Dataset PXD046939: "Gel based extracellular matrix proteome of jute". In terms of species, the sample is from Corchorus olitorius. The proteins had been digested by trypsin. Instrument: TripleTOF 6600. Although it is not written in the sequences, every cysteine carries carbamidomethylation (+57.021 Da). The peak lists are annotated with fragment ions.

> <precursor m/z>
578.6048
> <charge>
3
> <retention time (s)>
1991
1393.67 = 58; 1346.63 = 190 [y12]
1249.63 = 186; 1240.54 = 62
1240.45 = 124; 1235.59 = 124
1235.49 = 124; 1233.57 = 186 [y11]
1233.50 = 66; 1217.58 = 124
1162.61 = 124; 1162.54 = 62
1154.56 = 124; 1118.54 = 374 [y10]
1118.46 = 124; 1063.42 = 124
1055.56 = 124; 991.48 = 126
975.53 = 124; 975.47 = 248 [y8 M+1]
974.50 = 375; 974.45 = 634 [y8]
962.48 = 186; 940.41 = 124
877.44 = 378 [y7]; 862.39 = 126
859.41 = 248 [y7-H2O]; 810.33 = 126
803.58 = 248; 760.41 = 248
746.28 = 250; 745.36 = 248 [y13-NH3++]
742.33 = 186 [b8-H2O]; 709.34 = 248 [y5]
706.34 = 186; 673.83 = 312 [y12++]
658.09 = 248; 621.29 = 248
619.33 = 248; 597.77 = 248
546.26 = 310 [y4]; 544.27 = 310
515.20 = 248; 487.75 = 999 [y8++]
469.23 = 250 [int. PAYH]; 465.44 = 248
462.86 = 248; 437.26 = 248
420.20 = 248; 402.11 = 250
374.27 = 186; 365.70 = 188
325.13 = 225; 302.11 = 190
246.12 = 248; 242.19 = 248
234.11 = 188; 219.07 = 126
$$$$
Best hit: GAVCLDGSPPAYHFDK
Conf.: probable, 90%
Modified residues: only the fixed ones
Mass error: +2.7 ppm
Matched intensity: 37%
Bond coverage: 7 of 15
From protein: Pectin acetylesterase (COLO4_16728, A0A1R3JFX7)
Protein's organism: Corchorus olitorius
Observed mass: 1732.793 Da